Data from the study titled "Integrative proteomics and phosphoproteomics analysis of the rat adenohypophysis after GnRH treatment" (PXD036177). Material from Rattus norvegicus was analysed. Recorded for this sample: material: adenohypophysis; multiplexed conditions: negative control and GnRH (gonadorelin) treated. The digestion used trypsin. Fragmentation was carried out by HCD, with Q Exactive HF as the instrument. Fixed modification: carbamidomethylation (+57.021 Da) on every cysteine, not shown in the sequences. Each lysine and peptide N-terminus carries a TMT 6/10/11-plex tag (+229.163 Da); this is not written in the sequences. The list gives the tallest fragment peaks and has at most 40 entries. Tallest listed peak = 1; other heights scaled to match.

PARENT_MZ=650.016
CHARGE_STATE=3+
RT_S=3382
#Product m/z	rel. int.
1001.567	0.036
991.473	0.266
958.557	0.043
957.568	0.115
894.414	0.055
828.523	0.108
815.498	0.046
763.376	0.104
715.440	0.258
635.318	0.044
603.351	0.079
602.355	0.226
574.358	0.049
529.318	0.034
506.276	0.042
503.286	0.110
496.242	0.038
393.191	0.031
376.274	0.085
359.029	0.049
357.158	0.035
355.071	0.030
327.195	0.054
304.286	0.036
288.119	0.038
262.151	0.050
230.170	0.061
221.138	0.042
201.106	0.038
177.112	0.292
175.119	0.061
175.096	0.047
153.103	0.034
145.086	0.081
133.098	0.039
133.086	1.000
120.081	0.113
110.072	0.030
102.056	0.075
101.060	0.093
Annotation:
imm. E 102.06
y1 175.12
tag ion 230.17
y2 262.15
int(PMQ) 357.16
y3 393.19
y8 2+ 496.24
b2 503.29
y4 506.28
a3 574.36
b3 602.36
y5 635.32
b4 715.44
y6 763.38
b5 828.52
y7 894.41
b6 957.57
y8 991.47
Assignment: LCVILEPMQELMSR
Assignment confidence: 99%
PTMs: only the fixed ones; Monoisotopic mass: 1947.0195 Da; Intensity explained: 42%; Cleavages seen: 12 of 13; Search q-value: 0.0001; Observed mass: 1947.026 Da